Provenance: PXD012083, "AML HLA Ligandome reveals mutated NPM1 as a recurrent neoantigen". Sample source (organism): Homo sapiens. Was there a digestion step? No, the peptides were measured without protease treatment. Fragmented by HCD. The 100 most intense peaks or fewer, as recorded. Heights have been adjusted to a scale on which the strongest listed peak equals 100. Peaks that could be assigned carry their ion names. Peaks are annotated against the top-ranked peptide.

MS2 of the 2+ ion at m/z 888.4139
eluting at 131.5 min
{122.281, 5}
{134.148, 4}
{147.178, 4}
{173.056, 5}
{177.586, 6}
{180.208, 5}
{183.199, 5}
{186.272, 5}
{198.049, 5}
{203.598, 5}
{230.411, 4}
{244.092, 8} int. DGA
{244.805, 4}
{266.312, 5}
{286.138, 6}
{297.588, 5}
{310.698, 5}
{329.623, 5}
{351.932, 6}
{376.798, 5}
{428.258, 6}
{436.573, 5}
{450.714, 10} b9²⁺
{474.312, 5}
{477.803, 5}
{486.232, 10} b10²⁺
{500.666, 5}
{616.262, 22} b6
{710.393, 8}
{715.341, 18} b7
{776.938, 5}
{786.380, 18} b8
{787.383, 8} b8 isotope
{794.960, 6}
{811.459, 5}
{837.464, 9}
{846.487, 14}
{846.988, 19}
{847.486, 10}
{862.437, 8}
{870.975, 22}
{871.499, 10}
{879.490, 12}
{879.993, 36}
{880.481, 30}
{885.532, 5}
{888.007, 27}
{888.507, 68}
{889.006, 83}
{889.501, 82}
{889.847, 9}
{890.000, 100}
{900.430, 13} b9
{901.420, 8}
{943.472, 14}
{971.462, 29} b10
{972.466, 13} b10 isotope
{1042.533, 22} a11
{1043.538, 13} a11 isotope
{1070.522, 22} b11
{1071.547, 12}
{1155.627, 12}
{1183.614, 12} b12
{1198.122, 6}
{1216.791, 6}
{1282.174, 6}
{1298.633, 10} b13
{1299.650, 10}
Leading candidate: RAEGSDVANAVLDGADCI
Confidence in the match: 90%
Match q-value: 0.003
Source protein: Pyruvate kinase PKM (PKM, P14618)
Position in protein: 342-359
Residues whose order the peaks leave open: R1-D6, G14-I18